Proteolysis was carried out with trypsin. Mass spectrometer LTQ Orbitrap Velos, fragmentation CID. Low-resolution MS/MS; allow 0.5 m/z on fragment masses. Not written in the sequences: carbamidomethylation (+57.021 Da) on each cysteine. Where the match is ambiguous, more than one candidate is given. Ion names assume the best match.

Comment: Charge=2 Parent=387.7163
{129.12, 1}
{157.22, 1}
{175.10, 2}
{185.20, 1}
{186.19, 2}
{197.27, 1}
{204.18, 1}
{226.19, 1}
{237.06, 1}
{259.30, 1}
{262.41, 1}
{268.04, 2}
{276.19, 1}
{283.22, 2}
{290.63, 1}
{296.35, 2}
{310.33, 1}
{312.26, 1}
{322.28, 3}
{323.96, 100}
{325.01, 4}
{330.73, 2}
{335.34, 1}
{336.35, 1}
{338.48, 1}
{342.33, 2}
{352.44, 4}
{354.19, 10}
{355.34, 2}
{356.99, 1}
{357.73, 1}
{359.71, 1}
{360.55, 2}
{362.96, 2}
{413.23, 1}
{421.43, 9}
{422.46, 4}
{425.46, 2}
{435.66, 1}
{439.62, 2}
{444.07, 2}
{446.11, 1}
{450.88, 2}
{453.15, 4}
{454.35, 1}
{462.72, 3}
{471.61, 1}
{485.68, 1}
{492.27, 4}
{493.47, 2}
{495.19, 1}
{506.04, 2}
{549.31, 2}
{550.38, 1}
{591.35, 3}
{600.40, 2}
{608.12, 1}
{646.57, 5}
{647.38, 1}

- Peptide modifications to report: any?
  No, nothing to report.

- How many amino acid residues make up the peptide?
  8 amino acid residues.

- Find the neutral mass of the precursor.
  773.418 Da. Working: subtract the proton mass 1.00728 from the m/z, then multiply by 2.

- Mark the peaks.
  323.96	y6²⁺
354.19	b5
421.43	y3
646.57	y6
352.44	y7²⁺
453.15	b6
492.27	y4
322.28	y2
175.10	y1
355.34	b5 isotope
454.35	b6 isotope
647.38	y6 isotope

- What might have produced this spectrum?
  AGPGAVFR, confident

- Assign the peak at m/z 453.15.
  The signal at m/z 453.15 is annotated b6: the first 6 residues (AGPGAV), charge 1+.

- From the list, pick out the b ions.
  b5 and b6.